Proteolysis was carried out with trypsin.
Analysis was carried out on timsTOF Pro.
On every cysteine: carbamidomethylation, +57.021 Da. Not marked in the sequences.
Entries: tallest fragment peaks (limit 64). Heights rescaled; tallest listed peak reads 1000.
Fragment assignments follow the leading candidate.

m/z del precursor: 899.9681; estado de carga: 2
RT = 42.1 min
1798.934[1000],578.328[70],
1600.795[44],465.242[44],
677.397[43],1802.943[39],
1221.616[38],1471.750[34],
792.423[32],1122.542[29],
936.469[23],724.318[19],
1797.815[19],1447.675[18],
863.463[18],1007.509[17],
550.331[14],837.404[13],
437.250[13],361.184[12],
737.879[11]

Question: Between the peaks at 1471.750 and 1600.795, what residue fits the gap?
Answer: The distance between the peaks is 129.045, which fits the residue mass of glutamate (E), 129.043.

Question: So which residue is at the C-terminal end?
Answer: Arginine, written R.

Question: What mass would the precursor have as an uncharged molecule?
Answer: From (m/z − 1.00728) × 2 we get 1797.922 Da.

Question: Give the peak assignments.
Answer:
361.184  y3 +GER
724.318  y6 +SFE
837.404  y7 +L
936.469  y8 +V
1007.509  y9 +A
1122.542  y10 +D
1221.616  y11 +V
1471.750  y13 +HL
1600.795  y14 +E
465.242  b4
578.328  b5 +L
677.397  b6 +V
792.423  b7 +D
863.463  b8 +A
437.250  a4
550.331  a5
1798.934  p

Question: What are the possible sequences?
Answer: VVEHLVDAVLSFEGER
Chance of being right: 0.99